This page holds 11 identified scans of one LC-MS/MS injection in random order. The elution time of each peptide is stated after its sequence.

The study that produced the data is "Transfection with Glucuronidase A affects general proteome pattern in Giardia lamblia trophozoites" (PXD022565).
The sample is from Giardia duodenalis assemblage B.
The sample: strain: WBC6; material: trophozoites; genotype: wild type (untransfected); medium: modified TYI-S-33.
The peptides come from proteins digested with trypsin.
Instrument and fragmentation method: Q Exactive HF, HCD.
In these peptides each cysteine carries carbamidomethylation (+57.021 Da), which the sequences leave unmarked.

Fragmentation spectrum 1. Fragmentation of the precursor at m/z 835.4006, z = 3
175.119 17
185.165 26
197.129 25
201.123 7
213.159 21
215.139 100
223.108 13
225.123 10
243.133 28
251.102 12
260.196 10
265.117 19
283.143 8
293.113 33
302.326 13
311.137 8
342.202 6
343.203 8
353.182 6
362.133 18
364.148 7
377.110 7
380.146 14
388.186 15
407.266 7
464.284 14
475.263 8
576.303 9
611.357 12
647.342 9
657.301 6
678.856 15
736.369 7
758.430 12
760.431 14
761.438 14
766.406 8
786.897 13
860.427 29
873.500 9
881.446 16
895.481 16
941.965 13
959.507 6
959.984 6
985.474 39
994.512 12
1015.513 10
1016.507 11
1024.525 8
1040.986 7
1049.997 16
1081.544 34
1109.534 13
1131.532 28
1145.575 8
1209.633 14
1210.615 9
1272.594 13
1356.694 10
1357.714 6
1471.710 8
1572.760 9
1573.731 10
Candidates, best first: {"EIYESYFTDFKGEHFFGFLK": "99%"}
Fragment assignments:
- a2, 215.139
- int SY-CO, 223.108
- b2-H2O, 225.123
- b2, 243.133
- int SY, 251.102
- y2, 260.196
- int YE-CO, 265.117
- int YF-CO, 283.143
- int YE, 293.113
- int YF, 311.137
- int YES-H2O, 362.133
- int FTD, 364.148
- int YES, 380.146
- b3-H2O, 388.186
- y3, 407.266
- y4, 464.284
- y5, 611.357
- y11²⁺, 678.856
- y12²⁺, 736.369
- y6, 758.430
- y13²⁺, 786.897
- y14²⁺, 860.427
- y7, 895.481
- y15²⁺, 941.965
- y16²⁺, 985.474
- y8, 1024.525
- y17-H2O²⁺, 1040.986
- y17²⁺, 1049.997
- y9, 1081.544
- y18²⁺, 1131.532
- y10, 1209.633
- y11, 1356.694
- y12, 1471.710
- y13, 1572.760
Elution time: 54.4 minutes

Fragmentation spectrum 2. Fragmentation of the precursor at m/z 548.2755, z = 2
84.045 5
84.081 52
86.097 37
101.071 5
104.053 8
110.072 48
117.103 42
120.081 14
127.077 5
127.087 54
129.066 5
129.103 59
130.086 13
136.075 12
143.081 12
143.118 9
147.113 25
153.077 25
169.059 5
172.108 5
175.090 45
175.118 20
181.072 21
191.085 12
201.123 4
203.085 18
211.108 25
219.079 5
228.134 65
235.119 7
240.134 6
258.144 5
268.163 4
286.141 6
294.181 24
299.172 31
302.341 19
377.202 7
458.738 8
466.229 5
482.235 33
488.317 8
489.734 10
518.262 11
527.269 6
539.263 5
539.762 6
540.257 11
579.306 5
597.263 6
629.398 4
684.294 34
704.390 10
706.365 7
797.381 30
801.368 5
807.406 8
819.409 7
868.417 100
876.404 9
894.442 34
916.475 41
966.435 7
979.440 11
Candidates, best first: {"VQALSDSGYR": "99%"}
Fragment assignments:
- Q-NH3 immonium, 84.045
- L/I immonium, 86.097
- Q immonium, 101.071
- Y immonium, 136.075
- y1, 175.118
- b2-NH3, 211.108
- b2, 228.134
- b3, 299.172
- y4, 482.235
- y9-H2O²⁺, 489.734
- parent-NH3²⁺, 539.762
- y5, 597.263
- y6, 684.294
- y7, 797.381
- y8, 868.417
- y9-NH3, 979.440
Likely also present: AMSTTDLTEK (2+, m/z 548.76): y1 147.113, b2 203.085, y3 377.202, y6 706.365, y7 807.406, y8 894.442
Elution time: 19.7 minutes

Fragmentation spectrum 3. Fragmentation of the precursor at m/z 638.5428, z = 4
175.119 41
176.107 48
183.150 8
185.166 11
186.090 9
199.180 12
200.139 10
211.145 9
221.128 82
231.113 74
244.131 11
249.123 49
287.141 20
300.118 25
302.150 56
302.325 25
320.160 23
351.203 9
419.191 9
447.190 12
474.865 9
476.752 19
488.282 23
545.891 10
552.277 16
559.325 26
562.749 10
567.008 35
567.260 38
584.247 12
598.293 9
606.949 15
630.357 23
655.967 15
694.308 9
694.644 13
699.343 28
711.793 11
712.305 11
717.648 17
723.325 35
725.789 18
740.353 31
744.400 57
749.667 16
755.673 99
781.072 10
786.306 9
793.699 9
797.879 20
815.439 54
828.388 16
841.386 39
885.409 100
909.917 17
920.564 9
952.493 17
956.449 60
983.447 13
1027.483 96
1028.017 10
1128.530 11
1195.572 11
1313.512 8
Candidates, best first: {"[Acetyl]-MLPSDFHSDHFNEHANAAAIER": "99%"}
Fragment assignments:
- y1, 175.119
- b2, 287.141
- int PSD, 300.118
- int PSDF, 447.190
- y9²⁺, 476.752
- y4, 488.282
- y5, 559.325
- y20⁴⁺, 567.008
- y20⁴⁺+i, 567.260
- int PSDFH, 584.247
- y11²⁺, 598.293
- y16³⁺, 606.949
- y6, 630.357
- y17³⁺, 655.967
- y18³⁺, 694.308
- y18³⁺+i, 694.644
- b19³⁺, 712.305
- y19³⁺, 723.325
- y13²⁺, 740.353
- y7, 744.400
- y20³⁺, 755.673
- y14²⁺, 797.879
- y8, 815.439
- y15²⁺, 841.386
- y16²⁺, 909.917
- y9, 952.493
- y17²⁺, 983.447
- y11, 1195.572
Likely also present: FTAAGEFSNGFK (2+, m/z 638.30): b2 249.123, b3 320.160, y3 351.203, y5 552.277, y6 699.343, y7 828.388, y8 885.409, y9 956.449, y10 1027.483, y11 1128.530
Elution time: 36.9 minutes

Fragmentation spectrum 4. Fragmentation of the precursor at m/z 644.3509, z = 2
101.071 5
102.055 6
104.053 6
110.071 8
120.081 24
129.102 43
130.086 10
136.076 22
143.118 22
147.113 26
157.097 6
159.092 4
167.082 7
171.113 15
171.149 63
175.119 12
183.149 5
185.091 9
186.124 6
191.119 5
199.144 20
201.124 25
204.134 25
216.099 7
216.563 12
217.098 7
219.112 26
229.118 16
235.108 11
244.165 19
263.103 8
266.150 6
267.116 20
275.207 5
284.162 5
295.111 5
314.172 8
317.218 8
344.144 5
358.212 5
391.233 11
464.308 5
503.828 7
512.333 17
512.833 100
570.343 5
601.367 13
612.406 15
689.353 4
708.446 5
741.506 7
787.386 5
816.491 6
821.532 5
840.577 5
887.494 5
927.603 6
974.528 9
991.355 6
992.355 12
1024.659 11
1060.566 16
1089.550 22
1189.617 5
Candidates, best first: {"VVDSTANPIFPK": "99%"}
Fragment assignments:
- F immonium, 120.081
- y1-H2O, 129.102
- y1-NH3, 130.086
- y1, 147.113
- a2, 171.149
- b2, 199.144
- y2, 244.165
- b3, 314.172
- y6²⁺, 358.212
- y3, 391.233
- y5, 601.367
- y8, 887.494
- y9, 974.528
- y10, 1089.550
Likely also present: VEDEWELIKK (2+, m/z 644.85): b2 229.118, y2 275.207, b3 344.144, y6 816.491, y8 1060.566, y9 1189.617
Elution time: 31.8 minutes

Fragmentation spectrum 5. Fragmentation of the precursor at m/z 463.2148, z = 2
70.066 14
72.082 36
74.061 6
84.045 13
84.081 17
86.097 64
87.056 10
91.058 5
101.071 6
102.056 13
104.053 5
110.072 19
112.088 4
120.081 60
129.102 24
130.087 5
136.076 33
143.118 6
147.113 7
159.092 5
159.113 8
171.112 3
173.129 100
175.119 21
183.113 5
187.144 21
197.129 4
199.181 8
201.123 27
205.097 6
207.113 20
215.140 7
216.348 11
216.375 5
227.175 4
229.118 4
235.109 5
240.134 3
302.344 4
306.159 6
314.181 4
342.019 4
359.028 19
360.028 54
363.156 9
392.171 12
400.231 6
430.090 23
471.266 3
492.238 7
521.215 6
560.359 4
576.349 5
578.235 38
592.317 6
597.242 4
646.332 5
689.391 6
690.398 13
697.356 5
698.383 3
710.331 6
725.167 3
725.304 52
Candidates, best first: {"SIFGECGR": "99%"}
Fragment assignments:
- E-H2O immonium, 84.045
- L/I immonium, 86.097
- E immonium, 102.056
- R-NH3 immonium, 112.088
- F immonium, 120.081
- a2, 173.129
- y1, 175.119
- b2-H2O, 183.113
- b2, 201.123
- int FG, 205.097
- y6²⁺, 363.156
- y3, 392.171
- y4, 521.215
- y5, 578.235
- y6, 725.304
Elution time: 22.7 minutes

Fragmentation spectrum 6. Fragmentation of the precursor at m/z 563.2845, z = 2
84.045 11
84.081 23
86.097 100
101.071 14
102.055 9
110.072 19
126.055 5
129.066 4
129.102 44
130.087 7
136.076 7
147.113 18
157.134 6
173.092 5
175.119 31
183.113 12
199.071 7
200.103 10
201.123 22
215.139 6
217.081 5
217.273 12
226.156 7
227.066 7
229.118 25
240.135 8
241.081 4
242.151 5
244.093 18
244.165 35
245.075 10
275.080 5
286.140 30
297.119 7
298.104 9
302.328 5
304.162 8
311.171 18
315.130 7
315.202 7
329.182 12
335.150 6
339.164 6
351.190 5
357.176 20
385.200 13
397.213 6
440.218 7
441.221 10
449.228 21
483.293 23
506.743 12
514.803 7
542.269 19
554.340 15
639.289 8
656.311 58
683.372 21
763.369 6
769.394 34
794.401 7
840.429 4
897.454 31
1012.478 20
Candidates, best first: {"LDGAINTHER": "99%"}
Fragment assignments:
- E-H2O immonium, 84.045
- L/I immonium, 86.097
- int GA-CO, 101.071
- E immonium, 102.055
- H immonium, 110.072
- int GA, 129.066
- y1, 175.119
- a2, 201.123
- b2, 229.118
- int GAI, 242.151
- int DGA, 244.093
- b3, 286.140
- y2, 304.162
- a4, 329.182
- b4-H2O, 339.164
- b4, 357.176
- y6²⁺, 385.200
- y3, 441.221
- y8²⁺, 449.228
- y9²⁺, 506.743
- y4, 542.269
- y5-NH3, 639.289
- y5, 656.311
- y6, 769.394
- y7, 840.429
- y8, 897.454
- y9, 1012.478
Elution time: 14.9 minutes

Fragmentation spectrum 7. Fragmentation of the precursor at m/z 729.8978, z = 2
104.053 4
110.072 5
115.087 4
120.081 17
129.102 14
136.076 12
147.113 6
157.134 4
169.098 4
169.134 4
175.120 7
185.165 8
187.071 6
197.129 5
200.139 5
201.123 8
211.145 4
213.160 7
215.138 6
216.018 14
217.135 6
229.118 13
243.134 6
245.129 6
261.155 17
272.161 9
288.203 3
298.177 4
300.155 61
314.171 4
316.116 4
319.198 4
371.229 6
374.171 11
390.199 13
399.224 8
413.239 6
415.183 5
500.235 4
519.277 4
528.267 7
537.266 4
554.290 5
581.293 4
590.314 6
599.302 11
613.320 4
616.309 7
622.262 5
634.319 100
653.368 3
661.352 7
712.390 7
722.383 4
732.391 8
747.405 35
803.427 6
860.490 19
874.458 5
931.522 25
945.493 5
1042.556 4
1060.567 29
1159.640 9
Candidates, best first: {"ADIVEALLPFEGGK": "99%"}
Fragment assignments:
- F immonium, 120.081
- y1-H2O, 129.102
- y1, 147.113
- int IV-CO, 185.165
- b2, 187.071
- int DI-CO, 201.123
- int LP, 211.145
- int IV, 213.160
- int PF-CO, 217.135
- int DI, 229.118
- int PF, 245.129
- y3, 261.155
- a3, 272.161
- b3, 300.155
- int EAL, 314.171
- a4, 371.229
- int PFE, 374.171
- y4, 390.199
- b4, 399.224
- int IVEA, 413.239
- b5, 528.267
- y5, 537.266
- b6-H2O, 581.293
- b6, 599.302
- y6-H2O, 616.309
- y6, 634.319
- b7, 712.390
- y7, 747.405
- y8, 860.490
- y9, 931.522
- y10-H2O, 1042.556
- y10, 1060.567
- y11, 1159.640
Elution time: 53.0 minutes

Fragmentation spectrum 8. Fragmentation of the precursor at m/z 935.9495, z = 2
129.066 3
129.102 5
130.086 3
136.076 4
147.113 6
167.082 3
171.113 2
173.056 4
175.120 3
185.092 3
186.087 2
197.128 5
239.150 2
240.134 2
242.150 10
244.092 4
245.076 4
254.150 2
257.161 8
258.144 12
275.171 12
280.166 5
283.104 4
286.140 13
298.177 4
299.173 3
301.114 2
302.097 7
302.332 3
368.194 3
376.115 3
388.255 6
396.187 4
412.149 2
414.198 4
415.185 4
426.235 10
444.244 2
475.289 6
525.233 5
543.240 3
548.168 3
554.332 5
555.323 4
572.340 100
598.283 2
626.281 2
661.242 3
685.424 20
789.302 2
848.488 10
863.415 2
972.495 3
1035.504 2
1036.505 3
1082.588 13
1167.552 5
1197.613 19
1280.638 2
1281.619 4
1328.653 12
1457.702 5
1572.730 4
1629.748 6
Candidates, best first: {"GALGDEMDFSYLPSIQK": "99%"}
Fragment assignments:
- b2, 129.066
- y1-H2O, 129.102
- y1-NH3, 130.086
- Y immonium, 136.076
- y1, 147.113
- int PS-H2O, 167.082
- int LG, 171.113
- int GD, 173.056
- int PS, 185.092
- b3, 242.150
- int DE, 245.076
- y2-H2O, 257.161
- y2-NH3, 258.144
- y2, 275.171
- int LPS-H2O, 280.166
- int LGD, 286.140
- int LPS, 298.177
- b4, 299.173
- int GDE, 302.097
- int DEM, 376.115
- y3, 388.255
- b5-H2O, 396.187
- b5, 414.198
- int LGDE, 415.185
- int PSIQ, 426.235
- y4, 475.289
- b6-H2O, 525.233
- b6, 543.240
- y5-H2O, 554.332
- y5, 572.340
- y6, 685.424
- b8, 789.302
- y7, 848.488
- y9, 1082.588
- y10, 1197.613
- y11, 1328.653
- y12, 1457.702
- y13, 1572.730
- y14, 1629.748
Elution time: 48.1 minutes

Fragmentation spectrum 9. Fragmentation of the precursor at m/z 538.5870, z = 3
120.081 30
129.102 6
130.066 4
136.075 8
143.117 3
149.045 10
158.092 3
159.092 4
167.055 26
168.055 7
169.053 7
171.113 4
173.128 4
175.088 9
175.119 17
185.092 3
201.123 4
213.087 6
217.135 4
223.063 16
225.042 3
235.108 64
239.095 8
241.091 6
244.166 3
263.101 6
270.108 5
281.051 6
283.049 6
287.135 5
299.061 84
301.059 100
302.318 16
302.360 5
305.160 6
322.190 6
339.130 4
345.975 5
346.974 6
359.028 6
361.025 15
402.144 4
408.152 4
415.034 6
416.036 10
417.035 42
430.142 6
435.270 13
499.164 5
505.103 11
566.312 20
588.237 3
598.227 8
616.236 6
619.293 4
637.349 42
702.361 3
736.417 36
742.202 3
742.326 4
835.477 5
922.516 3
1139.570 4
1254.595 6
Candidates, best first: {"DFPDGCSVVAMLFR": "99%"}
Fragment assignments:
- F immonium, 120.081
- y1-NH3, 158.092
- y1, 175.119
- a2, 235.108
- b2, 263.101
- int PDG, 270.108
- y2-NH3, 305.160
- y2, 322.190
- int PDGC, 430.142
- y3, 435.270
- y4, 566.312
- int PDGCSV, 616.236
- y11-NH3²⁺, 619.293
- y5, 637.349
- y6, 736.417
- y7, 835.477
- y8, 922.516
- y10, 1139.570
- y11, 1254.595
Elution time: 61.4 minutes

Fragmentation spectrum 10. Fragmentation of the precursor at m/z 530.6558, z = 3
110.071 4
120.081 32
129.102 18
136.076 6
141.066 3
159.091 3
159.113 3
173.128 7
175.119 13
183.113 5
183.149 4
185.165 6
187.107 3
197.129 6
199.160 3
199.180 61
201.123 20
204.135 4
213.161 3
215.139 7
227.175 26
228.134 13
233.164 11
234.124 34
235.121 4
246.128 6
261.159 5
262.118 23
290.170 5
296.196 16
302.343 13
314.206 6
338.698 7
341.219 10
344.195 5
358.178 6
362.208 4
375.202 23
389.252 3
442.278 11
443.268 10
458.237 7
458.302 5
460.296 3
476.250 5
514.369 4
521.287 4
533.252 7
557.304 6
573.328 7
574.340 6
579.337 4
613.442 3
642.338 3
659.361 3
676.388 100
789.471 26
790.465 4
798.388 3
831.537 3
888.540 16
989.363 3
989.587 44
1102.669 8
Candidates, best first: {"ILNFITVIPHGPIR": "99%"}
Fragment assignments:
- H immonium, 110.071
- F immonium, 120.081
- int TV-CO, 173.128
- y1, 175.119
- int TV-H2O, 183.113
- int VI-CO, 185.165
- int IT-H2O, 197.129
- a2, 199.180
- int TV, 201.123
- int VI, 213.161
- int IT, 215.139
- b2, 227.175
- int LN, 228.134
- int FI-CO, 233.164
- int NF-CO, 234.124
- int FI, 261.159
- int NF, 262.118
- y5²⁺, 290.170
- int ITV-H2O, 296.196
- int ITV, 314.206
- y6²⁺, 338.698
- b3, 341.219
- int FIT-H2O, 344.195
- int FIT, 362.208
- int LNF, 375.202
- y4, 442.278
- int NFIT, 476.250
- y5, 579.337
- y6-NH3, 659.361
- y6, 676.388
- y7, 789.471
- y8, 888.540
- y9, 989.587
- y10, 1102.669
Elution time: 50.3 minutes

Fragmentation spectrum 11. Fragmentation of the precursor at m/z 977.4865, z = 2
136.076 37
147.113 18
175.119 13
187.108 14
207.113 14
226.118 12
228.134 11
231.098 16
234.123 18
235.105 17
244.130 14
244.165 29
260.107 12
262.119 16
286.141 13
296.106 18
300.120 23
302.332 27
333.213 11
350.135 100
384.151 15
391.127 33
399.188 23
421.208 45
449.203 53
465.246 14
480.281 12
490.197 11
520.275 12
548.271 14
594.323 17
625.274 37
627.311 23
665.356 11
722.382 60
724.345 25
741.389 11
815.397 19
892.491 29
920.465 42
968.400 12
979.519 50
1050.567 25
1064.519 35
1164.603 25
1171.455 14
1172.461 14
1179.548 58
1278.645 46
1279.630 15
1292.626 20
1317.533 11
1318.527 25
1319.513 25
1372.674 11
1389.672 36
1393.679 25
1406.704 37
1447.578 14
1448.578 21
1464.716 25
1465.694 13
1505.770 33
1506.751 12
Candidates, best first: {"YADVVQNNASGIGANFSVK": "99%"}
Fragment assignments:
- Y immonium, 136.076
- y1, 147.113
- int SV, 187.108
- a2, 207.113
- int VQ, 228.134
- int NF-CO, 234.123
- b2, 235.105
- int NF, 262.119
- int ADV, 286.141
- y3, 333.213
- b3, 350.135
- a4, 421.208
- b4, 449.203
- y4, 480.281
- a5, 520.275
- b5, 548.271
- y5, 594.323
- y6, 665.356
- y7, 722.382
- y9, 892.491
- y10, 979.519
- y11, 1050.567
- y12, 1164.603
- y13, 1278.645
- y14-NH3, 1389.672
- y14, 1406.704
- y15, 1505.770
Elution time: 37.1 minutes